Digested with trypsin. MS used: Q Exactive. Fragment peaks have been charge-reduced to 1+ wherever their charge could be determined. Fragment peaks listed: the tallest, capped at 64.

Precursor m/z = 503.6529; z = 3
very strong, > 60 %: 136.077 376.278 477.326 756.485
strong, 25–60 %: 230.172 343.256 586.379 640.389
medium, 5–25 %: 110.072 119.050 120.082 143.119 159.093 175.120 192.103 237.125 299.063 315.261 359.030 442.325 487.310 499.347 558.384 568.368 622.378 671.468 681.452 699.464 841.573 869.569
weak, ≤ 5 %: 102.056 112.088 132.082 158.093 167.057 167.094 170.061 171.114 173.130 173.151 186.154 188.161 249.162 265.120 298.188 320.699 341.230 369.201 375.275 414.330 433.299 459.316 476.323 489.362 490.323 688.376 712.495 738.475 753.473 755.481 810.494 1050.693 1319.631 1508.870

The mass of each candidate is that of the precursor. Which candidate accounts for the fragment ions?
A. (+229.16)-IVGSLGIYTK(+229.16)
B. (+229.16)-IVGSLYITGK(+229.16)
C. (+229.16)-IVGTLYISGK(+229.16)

A, namely (+229.16)-IVGSLGIYTK(+229.16). Compare the matched b and y ions: 13 for A, 8 for B and 5 for C.

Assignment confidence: 0.99
Fragment assignments: 376.278 (y1); 477.326 (y2); 640.389 (y3); 320.699 (y3++); 753.473 (y4); 810.494 (y5); 343.256 (b1); 442.325 (b2); 499.347 (b3); 586.379 (b4); 699.464 (b5); 756.485 (b6); 869.569 (b7); 459.316 (y2-H2O); 622.378 (y3-H2O); 568.368 (b4-H2O); 681.452 (b5-H2O); 738.475 (b6-H2O); 315.261 (a1); 414.330 (a2); 558.384 (a4); 671.468 (a5); 841.573 (a7); 143.119 (int LG-CO); 171.114 (int LG); 237.125 (int YT-CO); 265.120 (int YT); 136.077 (Imm-Y); 230.172 (tag ion)